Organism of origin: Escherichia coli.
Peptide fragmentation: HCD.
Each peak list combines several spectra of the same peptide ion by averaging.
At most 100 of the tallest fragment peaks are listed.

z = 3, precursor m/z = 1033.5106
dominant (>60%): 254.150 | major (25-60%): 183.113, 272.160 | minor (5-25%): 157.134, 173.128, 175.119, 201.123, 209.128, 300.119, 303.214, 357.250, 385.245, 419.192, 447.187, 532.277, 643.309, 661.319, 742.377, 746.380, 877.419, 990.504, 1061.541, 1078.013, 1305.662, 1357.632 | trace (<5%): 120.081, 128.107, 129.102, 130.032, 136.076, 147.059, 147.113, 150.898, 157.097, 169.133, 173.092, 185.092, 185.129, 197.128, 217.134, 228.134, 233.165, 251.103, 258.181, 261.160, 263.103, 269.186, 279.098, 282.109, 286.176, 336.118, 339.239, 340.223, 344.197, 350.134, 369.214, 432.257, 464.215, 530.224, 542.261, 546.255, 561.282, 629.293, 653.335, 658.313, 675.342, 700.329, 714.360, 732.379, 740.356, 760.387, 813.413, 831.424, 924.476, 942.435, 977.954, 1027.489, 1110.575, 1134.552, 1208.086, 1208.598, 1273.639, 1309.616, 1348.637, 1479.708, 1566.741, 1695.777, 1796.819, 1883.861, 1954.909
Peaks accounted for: y1 175.119, y2 303.214, y3 432.257, y5 675.342, y6 746.380, y7 877.419, y8 990.504, y9 1061.541, y10 1208.598, y11 1305.662, y11^2 653.335, y12 1479.708, y12^2 740.356, y13 1566.741, y14 1695.777, y15 1796.819, y16 1883.861, y16^2 942.435, y17 1954.909, y17^2 977.954, y18^2 1027.489, y19^2 1078.013, y20^2 1134.552, y21^2 1208.086, y24^2 1357.632, b2 201.123, b3 272.160, b4 385.245, b8 831.424, y5-17 658.313, y24-18^2 1348.637, b2-18 183.113, b3-18 254.150, b8-18 813.413, a2 173.128, a4 357.250, internal-PS-28 157.097, internal-AI-28 157.134, internal-TA 173.092, internal-PS 185.092, internal-AI 185.129, internal-FI-28 233.165, internal-FI 261.160, internal-DF 263.103, internal-PSD-18 282.109, internal-TAI 286.176, internal-PSD 300.119, internal-SDF 350.134, internal-AIPS 369.214, internal-PSDF 447.187, internal-PSDFIT 661.319, imm(F) 120.081
Call: VTAIPSDFITVASTESC[Propionamide]PFAIMANEEKR 99%
PTMs: propionamide on C17; Elemental formula: C135H216N34O45S2; Calculated monoisotopic mass: 3097.5100 Da; Explained intensity: 81%; Bond coverage: 23 of 27; Protein: GMP synthase [glutamine-hydrolyzing] (guaA, P04079); Location: 147-174; Species: Escherichia coli; Order not fixed by the main ion series: V1-T2, P5-D7, N24-E25